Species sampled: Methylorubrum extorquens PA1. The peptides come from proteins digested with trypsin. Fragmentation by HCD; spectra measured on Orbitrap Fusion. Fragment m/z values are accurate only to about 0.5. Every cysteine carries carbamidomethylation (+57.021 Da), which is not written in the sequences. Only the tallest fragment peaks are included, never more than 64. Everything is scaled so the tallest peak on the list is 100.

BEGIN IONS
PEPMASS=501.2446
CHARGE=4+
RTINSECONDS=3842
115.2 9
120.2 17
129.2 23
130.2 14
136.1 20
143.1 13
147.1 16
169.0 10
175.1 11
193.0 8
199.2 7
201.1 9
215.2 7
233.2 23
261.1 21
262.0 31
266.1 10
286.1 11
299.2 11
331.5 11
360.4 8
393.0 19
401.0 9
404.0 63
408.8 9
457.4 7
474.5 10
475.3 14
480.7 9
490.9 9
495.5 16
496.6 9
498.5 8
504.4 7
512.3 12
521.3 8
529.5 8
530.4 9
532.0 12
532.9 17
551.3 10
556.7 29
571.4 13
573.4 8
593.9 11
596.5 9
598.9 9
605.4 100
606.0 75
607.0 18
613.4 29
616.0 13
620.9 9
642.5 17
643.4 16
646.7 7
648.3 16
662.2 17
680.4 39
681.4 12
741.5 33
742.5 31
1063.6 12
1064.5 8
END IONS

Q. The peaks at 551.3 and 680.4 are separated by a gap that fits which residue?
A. A gap of 129.1 fits glutamate (E), residue mass 129.0.

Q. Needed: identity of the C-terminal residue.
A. It is lysine (K).

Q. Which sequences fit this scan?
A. STQSFEIPAEFREFADK (0.99)

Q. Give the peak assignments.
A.
120.2: Imm-F
147.1: y1
262.0: y2
404.0: b4 or y10(3+)
521.3: y8(2+)
551.3: b5
556.7: y9(2+)
605.4: y10(2+)
662.2: b6-H2O or y11(2+)
680.4: b6
681.4: b6+i

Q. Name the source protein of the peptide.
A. Granule-associated 11 kDa protein (gap11, Q8GPM0), residues 2 to 18 (shared; other genes: 1).

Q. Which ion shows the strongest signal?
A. m/z 605.4: y10(2+), the last 10 residues (PAEFREFADK), charge 2+.

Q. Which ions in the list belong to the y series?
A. y1, y2, y8, y9 and y10.

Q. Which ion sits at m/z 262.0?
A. m/z 262.0: y2, the last 2 residues (DK), charge 1+.